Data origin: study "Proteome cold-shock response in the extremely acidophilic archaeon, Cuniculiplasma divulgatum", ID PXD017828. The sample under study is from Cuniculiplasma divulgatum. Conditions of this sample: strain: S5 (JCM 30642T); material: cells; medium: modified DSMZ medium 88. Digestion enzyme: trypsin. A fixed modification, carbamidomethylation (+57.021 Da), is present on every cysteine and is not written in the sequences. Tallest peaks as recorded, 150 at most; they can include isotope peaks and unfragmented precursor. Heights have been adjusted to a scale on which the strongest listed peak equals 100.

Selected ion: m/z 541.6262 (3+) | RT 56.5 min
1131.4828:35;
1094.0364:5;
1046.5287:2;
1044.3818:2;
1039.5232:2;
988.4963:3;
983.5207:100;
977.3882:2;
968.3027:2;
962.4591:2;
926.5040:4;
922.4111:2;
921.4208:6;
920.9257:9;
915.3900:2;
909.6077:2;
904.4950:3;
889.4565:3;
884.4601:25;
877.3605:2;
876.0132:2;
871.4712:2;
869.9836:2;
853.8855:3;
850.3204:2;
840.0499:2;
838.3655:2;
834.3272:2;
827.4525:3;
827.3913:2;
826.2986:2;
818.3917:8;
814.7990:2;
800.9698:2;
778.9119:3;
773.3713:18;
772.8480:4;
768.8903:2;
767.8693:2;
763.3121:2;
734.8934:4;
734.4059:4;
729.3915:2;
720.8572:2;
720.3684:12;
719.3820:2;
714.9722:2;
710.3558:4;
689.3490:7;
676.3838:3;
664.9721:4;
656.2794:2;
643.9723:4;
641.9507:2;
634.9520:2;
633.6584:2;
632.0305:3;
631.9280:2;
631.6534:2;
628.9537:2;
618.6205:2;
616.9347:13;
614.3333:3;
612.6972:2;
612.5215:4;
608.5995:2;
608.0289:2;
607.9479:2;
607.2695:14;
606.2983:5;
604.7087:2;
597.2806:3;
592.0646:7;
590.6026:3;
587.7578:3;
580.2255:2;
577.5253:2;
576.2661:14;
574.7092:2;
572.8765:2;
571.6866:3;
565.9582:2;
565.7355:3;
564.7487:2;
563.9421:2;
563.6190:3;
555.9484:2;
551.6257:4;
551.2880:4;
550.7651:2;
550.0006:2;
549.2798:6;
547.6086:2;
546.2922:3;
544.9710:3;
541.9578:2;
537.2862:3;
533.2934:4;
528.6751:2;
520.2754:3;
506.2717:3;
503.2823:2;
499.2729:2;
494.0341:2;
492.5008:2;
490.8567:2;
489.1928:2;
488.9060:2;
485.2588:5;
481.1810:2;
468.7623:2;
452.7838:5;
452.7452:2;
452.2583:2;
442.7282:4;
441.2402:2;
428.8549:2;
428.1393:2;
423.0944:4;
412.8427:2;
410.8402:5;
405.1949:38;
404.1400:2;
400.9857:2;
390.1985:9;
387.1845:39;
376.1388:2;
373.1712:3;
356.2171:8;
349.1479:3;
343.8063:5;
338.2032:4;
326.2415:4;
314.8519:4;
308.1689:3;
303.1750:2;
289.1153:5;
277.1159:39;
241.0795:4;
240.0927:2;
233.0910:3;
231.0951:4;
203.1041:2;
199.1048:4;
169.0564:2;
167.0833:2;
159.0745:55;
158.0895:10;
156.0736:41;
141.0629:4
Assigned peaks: y6 at 720.3684; y8 +LA at 904.4950; y8²⁺ at 452.7452; b3 +GHI at 308.1689; b6 +PNS at 606.2983; b7 +I at 719.3820; b9²⁺ +LA at 452.2583; y1-NH3 at 158.0895; b10-NH3 at 983.5207
Peptide call: GHIPNSILAPYVEGR - probable
Mods: none
Precursor mass error: -0.5 ppm
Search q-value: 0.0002